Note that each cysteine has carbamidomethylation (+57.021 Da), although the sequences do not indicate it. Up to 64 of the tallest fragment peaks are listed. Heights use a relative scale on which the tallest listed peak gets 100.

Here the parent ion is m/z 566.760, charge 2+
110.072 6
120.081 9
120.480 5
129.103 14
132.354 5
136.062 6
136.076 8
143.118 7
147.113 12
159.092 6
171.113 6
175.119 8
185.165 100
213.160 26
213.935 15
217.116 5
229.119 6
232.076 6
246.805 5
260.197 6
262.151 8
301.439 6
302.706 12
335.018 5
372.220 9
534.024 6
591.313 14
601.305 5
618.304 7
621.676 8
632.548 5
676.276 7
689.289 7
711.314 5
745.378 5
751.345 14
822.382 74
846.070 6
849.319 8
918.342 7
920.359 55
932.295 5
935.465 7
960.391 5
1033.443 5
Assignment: VIACFDS[Phospho]LK
Confidence in the match: very high
Modified residues: phosphorylation on S7; Explained intensity: 64%; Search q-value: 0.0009; Neutral mass: 1131.505 Da
Annotation:
185.165: a2
822.382: y7-H3PO4
920.359: y7
213.160: b2
751.345: y6-H3PO4
591.313: y5-H3PO4
129.103: y1-H2O
147.113: y1
120.081: imm. F
849.319: y6
935.465: y8-H3PO4
689.289: y5
232.076: int(AC)
260.197: y2
1033.443: y8

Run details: Sample species: Homo sapiens. Conditions of this sample: material: brain tissue, hippocampal formation; clinical group: Alzheimer's disease (Braak stage III-IV); extract: Fe(III)-IMAC phosphopeptide enrichment. Digestion protease: trypsin. Which instrument and fragmentation? Q Exactive HF and HCD.